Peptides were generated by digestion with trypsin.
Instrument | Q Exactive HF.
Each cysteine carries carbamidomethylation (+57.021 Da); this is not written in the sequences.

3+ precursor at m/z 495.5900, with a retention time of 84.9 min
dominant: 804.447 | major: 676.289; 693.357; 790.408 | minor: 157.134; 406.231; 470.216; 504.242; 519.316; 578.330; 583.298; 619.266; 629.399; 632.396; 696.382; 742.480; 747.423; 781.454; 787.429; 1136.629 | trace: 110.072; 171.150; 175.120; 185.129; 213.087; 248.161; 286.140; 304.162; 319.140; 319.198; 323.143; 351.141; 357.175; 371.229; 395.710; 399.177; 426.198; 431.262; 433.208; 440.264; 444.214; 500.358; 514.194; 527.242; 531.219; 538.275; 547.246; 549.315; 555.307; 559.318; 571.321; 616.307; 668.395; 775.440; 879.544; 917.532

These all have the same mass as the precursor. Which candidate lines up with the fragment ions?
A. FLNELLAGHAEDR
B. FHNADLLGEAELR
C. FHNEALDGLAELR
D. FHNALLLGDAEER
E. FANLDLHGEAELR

(D)

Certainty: confident
Fragment ions:
m/z 175.120: y1
m/z 304.162: y2
m/z 433.208: y3
m/z 504.242: y4
m/z 619.266: y5
m/z 676.289: y6
m/z 399.177: b3
m/z 470.216: b4
m/z 583.298: b5
m/z 696.382: b6
m/z 555.307: a5
m/z 286.140: int LGD
m/z 110.072: H immonium
Another precursor seems to contribute: ALGDLISATK (2+), giving b2 185.129, y2 248.161, y3 319.198, b4 357.175, y4 406.231, y5 519.316, y6 632.396, y7 747.423, y8 804.447, y9 917.532